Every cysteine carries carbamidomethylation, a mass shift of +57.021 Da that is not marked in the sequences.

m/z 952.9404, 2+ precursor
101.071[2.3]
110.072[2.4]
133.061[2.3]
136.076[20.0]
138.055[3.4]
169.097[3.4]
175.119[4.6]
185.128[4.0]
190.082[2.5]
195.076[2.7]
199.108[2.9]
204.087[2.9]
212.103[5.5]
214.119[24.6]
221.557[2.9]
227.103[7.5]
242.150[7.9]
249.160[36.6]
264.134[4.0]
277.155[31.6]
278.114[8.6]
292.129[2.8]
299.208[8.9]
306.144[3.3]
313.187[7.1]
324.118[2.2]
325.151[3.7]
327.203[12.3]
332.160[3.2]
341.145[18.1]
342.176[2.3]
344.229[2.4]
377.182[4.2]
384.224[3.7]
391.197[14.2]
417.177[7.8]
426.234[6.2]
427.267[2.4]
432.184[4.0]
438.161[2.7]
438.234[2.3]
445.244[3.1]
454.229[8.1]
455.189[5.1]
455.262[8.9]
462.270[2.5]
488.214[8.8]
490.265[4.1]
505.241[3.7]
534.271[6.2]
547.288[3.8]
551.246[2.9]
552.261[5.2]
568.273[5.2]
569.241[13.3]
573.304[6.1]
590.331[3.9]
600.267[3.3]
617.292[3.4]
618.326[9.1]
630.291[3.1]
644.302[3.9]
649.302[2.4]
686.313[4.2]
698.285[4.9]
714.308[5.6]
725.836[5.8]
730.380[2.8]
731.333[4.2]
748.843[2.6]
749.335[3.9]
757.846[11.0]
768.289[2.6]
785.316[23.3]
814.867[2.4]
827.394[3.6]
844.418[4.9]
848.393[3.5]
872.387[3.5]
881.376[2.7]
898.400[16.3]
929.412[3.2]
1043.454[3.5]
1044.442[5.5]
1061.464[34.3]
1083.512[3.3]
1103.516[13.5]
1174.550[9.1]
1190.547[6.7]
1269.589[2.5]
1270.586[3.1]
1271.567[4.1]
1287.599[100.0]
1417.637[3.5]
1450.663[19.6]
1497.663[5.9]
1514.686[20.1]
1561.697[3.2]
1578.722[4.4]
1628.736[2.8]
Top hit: LYNPENIYLSEHGGGAGN
Confidence: 99%
Molecular formula: C83H121N23O29; Theoretical neutral mass: 1903.8701 Da; Precursor mass error: -2.0 ppm; Cleavages seen: 13 of 17
Ion assignments:
- H immonium, 110.072
- y1+, 133.061
- Y immonium, 136.076
- y2+, 190.082
- int(PE-CO), 199.108
- int(NP), 212.103
- int(PE), 227.103
- a2+, 249.160
- b2+, 277.155
- int(YN), 278.114
- int(NPE), 341.145
- b3+, 391.197
- y6+, 432.184
- int(PENI), 454.229
- int(NPEN), 455.189
- y7+, 569.241
- b5-NH3+, 600.267
- b5+, 617.292
- y8+, 698.285
- b6-NH3+, 714.308
- int(PENIYL), 730.380
- b6+, 731.333
- y15-H2O++, 748.843
- y15-NH3++, 749.335
- y15++, 757.846
- y9-NH3+, 768.289
- y9+, 785.316
- y16++, 814.867
- b7-NH3+, 827.394
- b7+, 844.418
- y10-NH3+, 881.376
- y10+, 898.400
- y11-H2O+, 1043.454
- y11-NH3+, 1044.442
- y11+, 1061.464
- y12+, 1174.550
- y13-H2O+, 1270.586
- y13-NH3+, 1271.567
- y14+, 1417.637
- y15-NH3+, 1497.663
- y15+, 1514.686
- y16+, 1628.736
Looks chimeric with: AAALQYPSPSAAQDMVER/2 at m/z 952.96, with y1+ 175.119, b3+ 214.119, b4+ 327.203, b5+ 455.262, y4+ 534.271, b6+ 618.326, y5+ 649.302, y7+ 848.393, y10+ 1103.516, y11+ 1190.547, y12+ 1287.599, y13+ 1450.663, y14+ 1578.722

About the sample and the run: Derived from Homo sapiens. Recorded for this sample: material: bladder tissue; method: LC-MS/MS, Q Exactive HF. Precursors were fragmented using HCD.